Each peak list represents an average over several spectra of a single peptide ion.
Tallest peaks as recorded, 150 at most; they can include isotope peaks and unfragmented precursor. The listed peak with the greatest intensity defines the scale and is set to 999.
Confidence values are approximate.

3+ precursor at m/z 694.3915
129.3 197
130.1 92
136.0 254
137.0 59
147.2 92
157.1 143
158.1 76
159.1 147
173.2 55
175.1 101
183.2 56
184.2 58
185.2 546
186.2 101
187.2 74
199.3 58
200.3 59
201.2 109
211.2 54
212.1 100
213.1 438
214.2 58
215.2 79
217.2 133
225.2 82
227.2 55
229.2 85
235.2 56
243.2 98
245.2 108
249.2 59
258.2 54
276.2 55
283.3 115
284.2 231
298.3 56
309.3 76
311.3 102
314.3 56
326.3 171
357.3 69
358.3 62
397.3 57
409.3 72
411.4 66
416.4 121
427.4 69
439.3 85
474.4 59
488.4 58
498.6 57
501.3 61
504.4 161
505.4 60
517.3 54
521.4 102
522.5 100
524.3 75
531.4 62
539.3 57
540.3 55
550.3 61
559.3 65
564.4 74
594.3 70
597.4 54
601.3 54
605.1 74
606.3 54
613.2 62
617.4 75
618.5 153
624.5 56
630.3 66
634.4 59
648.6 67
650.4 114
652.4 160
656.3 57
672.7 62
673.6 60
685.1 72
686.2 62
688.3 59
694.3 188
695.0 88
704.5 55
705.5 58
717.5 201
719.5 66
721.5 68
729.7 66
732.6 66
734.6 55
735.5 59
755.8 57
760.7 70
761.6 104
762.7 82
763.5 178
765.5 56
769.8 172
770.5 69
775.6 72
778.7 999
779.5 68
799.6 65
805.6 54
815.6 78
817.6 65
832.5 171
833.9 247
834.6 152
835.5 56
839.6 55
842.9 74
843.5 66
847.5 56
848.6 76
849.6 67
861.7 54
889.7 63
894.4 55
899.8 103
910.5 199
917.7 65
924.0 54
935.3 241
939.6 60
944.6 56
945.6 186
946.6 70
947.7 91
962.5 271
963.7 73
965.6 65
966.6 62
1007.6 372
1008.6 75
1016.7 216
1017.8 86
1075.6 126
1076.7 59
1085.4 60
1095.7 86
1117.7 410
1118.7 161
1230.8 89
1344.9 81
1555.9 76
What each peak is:
mz,ion
147.2,y1
185.2,a2
213.1,b2
243.2,y2-NH3
284.2,b3
397.3,b4
416.4,y3
531.4,y4
559.3,y10^2
618.5,y5
717.5,y6
719.5,b7-H2O
778.7,y14^2
832.5,y7
899.8,y16^2
935.3,y17^2
945.6,y8
1016.7,y9
1017.8,y9+i
1117.7,y10
1230.8,y11
1344.9,y12
1555.9,y14
Sequences that fit:
- VLALEPNNLTALDVSDRIK, 99%
Chemical formula: C91H157N25O30; Backbone bonds with an ion: 15 of 18; Residues whose order the peaks leave open: V1-L2, P6-N7, R17-I18

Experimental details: The sample was sourced from Zea mays. The peptide ions were fragmented by HCD. Fragments were measured at unit resolution, so match them within 0.5 m/z.